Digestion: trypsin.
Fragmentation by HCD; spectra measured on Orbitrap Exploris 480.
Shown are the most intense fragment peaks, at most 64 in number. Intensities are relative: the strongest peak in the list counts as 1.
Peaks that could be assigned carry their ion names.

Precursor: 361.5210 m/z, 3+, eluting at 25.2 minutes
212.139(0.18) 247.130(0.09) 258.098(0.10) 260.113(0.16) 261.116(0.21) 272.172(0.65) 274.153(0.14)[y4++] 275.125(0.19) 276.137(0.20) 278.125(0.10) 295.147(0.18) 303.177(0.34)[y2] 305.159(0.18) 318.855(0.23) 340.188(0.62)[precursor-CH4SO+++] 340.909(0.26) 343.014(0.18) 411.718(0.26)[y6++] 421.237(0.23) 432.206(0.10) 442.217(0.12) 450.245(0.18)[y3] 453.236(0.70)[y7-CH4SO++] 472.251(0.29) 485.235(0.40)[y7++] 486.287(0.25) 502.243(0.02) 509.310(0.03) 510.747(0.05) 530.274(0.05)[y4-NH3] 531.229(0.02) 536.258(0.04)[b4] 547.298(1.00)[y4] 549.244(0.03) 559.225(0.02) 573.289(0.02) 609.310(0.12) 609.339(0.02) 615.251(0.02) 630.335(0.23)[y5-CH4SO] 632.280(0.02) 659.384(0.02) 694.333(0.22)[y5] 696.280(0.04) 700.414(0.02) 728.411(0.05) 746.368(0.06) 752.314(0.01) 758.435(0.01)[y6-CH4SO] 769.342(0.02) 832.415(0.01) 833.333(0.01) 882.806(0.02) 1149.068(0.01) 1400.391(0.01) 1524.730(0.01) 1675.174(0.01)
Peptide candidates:
- LM[Oxidation]KM[Oxidation]PFQR [0.99]
Mods: oxidation on M2 and oxidation on M4 | Elemental formula: C47H79N13O12S2 | Error: -0.1 ppm | Intensity explained: 48% | Bonds covered: 6 of 7 | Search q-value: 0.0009 | Precursor neutral mass: 1081.541 Da | Order not shown by the fragments: Q7-R8